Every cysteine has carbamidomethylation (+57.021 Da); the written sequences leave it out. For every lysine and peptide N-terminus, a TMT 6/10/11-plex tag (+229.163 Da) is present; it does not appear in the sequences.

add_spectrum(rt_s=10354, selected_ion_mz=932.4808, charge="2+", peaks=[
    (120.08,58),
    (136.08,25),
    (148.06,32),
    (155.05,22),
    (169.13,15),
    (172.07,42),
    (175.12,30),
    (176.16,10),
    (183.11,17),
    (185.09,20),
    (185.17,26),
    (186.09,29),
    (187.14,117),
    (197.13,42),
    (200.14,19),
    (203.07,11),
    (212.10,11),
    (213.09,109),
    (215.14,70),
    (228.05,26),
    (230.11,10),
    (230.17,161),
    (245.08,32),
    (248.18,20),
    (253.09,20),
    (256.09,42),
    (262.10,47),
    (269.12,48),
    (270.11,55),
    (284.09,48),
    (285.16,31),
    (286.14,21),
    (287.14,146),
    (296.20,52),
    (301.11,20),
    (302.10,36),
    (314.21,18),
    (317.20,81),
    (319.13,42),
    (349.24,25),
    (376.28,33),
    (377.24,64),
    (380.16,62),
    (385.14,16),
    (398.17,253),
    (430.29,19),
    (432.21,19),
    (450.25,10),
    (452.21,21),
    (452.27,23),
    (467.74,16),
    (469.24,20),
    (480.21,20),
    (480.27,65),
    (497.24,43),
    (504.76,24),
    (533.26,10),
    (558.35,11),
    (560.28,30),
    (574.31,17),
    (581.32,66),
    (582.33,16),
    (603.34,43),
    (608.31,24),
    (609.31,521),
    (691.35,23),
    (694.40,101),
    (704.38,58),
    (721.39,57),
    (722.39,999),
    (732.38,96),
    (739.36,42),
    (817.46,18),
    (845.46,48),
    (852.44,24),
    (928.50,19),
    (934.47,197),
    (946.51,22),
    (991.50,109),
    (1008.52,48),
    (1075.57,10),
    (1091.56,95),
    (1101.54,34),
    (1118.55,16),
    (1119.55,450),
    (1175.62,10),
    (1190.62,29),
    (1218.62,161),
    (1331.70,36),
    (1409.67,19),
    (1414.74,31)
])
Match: SYELPDGQVITIGNE [99%]
Molecular formula: C79[13C]4H131N18[15N]O29
Calculated monoisotopic mass: 1862.9465 Da
Error: +0.3 ppm
Bond coverage: 13 of 14
Observed mass: 1862.947 Da
Residues whose order the peaks leave open: P5-D6
Ions assigned: 148.06 = y1 | 262.10 = y2 | 319.13 = y3 | 432.21 = y4 | 533.26 = y5 | 317.20 = b1 | 480.27 = b2 | 609.31 = b3 | 722.39 = b4 | 934.47 = b6 | 991.50 = b7 | 1119.55 = b8 | 1218.62 = b9 | 1331.70 = b10 | 245.08 = y2-NH3 | 301.11 = y3-H2O | 302.10 = y3-NH3 | 704.38 = b4-H2O | 1101.54 = b8-H2O | 1414.74 = b11-H2O | 452.27 = a2 | 581.32 = a3 | 694.40 = a4 | 1091.56 = a8 | 1190.62 = a9 | 172.07 = int(GN) | 185.09 = int(PD-CO) | 186.09 = int(GQ) | 187.14 = int(IT-CO) | 197.13 = int(IT-H2O) | 213.09 = int(PD) | 215.14 = int(IT) | 270.11 = int(PDG) | 285.16 = int(GQV) | 296.20 = int(VIT-H2O) | 314.21 = int(VIT) | 398.17 = int(PDGQ) | 497.24 = int(PDGQV) | 136.08 = Y immonium | 230.17 = intact tag

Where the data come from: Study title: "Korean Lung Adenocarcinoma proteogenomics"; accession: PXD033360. The sample comes from Homo sapiens. The sample was digested using trypsin. Instrument and fragmentation method: Q Exactive, HCD.